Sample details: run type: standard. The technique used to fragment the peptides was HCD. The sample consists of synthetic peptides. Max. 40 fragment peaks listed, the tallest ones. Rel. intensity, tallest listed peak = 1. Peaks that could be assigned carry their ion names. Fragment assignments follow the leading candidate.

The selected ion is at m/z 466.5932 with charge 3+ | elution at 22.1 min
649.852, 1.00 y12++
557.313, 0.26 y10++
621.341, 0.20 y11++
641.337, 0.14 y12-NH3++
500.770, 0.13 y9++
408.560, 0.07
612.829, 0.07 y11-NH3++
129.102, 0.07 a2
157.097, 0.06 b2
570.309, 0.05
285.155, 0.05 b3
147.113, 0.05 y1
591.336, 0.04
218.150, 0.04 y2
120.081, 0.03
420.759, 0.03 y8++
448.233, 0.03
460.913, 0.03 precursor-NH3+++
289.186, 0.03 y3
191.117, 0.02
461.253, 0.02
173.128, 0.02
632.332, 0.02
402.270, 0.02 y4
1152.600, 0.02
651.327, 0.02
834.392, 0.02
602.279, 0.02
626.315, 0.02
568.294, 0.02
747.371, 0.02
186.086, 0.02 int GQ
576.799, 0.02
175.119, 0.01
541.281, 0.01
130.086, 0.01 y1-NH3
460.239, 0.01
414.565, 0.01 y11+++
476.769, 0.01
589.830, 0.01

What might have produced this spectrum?
VGQLC[Carbamidomethyl]RGPQLAAK, 99%